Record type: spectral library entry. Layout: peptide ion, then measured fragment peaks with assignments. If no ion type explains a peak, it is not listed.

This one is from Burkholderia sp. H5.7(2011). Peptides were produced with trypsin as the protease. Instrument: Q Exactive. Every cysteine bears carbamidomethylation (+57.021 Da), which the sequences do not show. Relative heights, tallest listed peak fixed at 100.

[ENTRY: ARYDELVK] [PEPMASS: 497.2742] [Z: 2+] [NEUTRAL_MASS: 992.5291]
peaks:
[72.081, 87.0] [V immonium]
[84.045, 13.8] [E-H2O immonium]
[84.081, 53.1] [K-NH3 immonium]
[86.097, 100.0] [L/I immonium]
[102.056, 12.5] [E immonium]
[129.103, 64.8] [y1-H2O]
[130.087, 42.1] [y1-NH3]
[136.076, 12.5] [Y immonium]
[147.113, 63.6] [y1]
[211.119, 4.8] [b2-NH3]
[228.171, 3.8] [y2-H2O]
[246.182, 17.6] [y2]
[318.142, 3.9] [b5(2+)]
[359.266, 1.8] [y3]
[506.236, 18.6] [b4]
[607.283, 3.5] [a5]
[635.278, 59.0] [b5]
[720.366, 11.9] [a6]
[748.362, 66.0] [b6]
[766.395, 3.5] [y6]
[819.438, 25.5] [a7]
[847.431, 30.3] [b7]
$$$$
Estimated probability: 0.99

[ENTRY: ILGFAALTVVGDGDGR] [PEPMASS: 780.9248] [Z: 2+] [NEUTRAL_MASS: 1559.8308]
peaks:
[120.081, 13.5] [F immonium]
[175.119, 4.2] [y1]
[177.102, 2.6] [internal GF-CO]
[199.180, 51.3] [a2]
[205.097, 6.8] [internal GF]
[227.175, 33.9] [b2]
[232.140, 47.8] [y2]
[256.165, 2.4] [internal AAL]
[276.134, 17.8] [internal GFA]
[284.197, 27.2] [b3]
[318.181, 11.9] [internal LGF]
[347.170, 19.2] [y3]
[389.218, 22.8] [internal LGFA]
[403.272, 15.7] [a4]
[404.188, 51.8] [y4]
[431.265, 2.2] [b4]
[474.306, 6.7] [a5]
[502.301, 5.3] [b5]
[519.213, 10.8] [y5]
[545.347, 12.3] [a6]
[559.211, 2.0] [y6-NH3]
[573.339, 21.1] [b6]
[576.236, 48.3] [y6]
[658.426, 2.2] [a7]
[675.305, 59.9] [y7]
[686.424, 1.8] [b7]
[769.455, 6.1] [b8-H2O]
[774.373, 43.6] [y8]
[857.407, 1.9] [y9-H2O]
[868.523, 2.2] [b9-H2O]
[875.421, 100.0] [y9]
[970.487, 5.3] [y10-H2O]
[988.505, 61.0] [y10]
[1041.530, 2.4] [y11-H2O]
[1059.542, 66.4] [y11]
[1112.567, 2.5] [y12-H2O]
[1130.582, 55.8] [y12]
[1277.651, 8.9] [y13]
[1334.669, 52.2] [y14]
[1447.740, 1.8] [y15]
$$$$
Estimated probability: 0.99

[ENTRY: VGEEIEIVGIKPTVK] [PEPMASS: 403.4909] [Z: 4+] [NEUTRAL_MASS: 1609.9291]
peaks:
[129.103, 100.0] [a2]
[130.087, 30.6] [y1-NH3]
[147.113, 52.3] [y1]
[157.097, 23.8] [b2]
[286.140, 34.5] [b3]
[316.114, 36.9] [internal GEE]
[371.745, 66.3] [y7(2+)]
[397.174, 9.1] [b4-H2O]
[415.183, 39.4] [b4]
[421.280, 54.0] [y8(2+)]
[426.270, 21.1] [y4-H2O]
[444.283, 74.5] [y4]
[477.821, 15.1] [y9(2+)]
[533.336, 11.5] [y10-H2O(2+)]
[542.344, 9.8] [y10(2+)]
[572.378, 40.6] [y5]
[657.308, 9.5] [b6]
[685.461, 9.7] [y6]
[742.484, 52.8] [y7]
[841.547, 17.3] [y8]
$$$$
Estimated probability: 0.99